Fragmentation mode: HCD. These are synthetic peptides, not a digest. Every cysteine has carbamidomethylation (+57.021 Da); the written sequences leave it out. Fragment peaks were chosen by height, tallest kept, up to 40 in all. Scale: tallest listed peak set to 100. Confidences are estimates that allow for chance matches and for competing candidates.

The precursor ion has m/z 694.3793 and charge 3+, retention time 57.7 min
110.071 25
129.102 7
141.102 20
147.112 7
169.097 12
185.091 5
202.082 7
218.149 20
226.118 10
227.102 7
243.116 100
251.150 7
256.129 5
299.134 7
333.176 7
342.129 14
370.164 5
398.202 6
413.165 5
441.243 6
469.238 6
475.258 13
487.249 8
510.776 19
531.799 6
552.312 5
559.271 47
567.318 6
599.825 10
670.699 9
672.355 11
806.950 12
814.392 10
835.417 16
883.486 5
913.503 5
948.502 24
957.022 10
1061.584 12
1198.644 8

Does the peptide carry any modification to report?
None to report.

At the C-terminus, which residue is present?
Lysine (K)

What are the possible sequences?
APSNVSTIIHILYLPEDAK, probability 0.99

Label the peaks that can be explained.
110.07,imm(H)
129.10,y1-H2O
141.10,a2
147.11,y1
169.10,b2
185.09,PS internal
202.08,SN internal
218.15,y2
227.10,PE internal
251.15,IH internal
256.13,b3
299.13,PSN internal
333.18,y3
342.13,PED internal
398.20,PSNV internal
413.17,PEDA internal
441.24,a5
469.24,b5
510.78,b10 2+
559.27,y5
567.32,b11 2+
599.83,y10 2+
670.70,y18 3+
672.36,y6
806.95,y14 2+
835.42,y7
883.49,b9
913.50,y16 2+
948.50,y8
957.02,y17 2+
1061.58,y9
1198.64,y10